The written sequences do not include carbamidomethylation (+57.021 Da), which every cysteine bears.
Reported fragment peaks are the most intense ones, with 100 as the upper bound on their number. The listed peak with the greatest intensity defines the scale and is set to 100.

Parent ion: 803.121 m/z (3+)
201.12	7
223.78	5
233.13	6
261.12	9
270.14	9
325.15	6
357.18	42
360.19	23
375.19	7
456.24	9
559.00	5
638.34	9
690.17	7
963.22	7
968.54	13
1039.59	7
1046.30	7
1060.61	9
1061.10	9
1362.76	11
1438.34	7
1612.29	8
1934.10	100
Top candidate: SSLSVPYVIVPLKTGLQEVEVK with a sodium ion in place of a proton (+21.982 Da) (unlocalised), 40%
Assigned peaks: int(SL) = 201.12, int(PY-CO) = 233.13, int(PY) = 261.12, b3-H2O = 270.14, b4-H2O = 357.18, int(VPY) = 360.19, b4 = 375.19, b5-H2O = 456.24, y19++ = 1060.61, y12 = 1362.76, b18 = 1934.10

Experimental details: Sample from Homo sapiens. Experimental condition: material: cerebrospinal fluid. Digestion of the proteins employed trypsin. The mass spectrometer was Q Exactive. These are deconvoluted peaks, so an ion of higher charge, the precursor included, can appear at its 1+ m/z.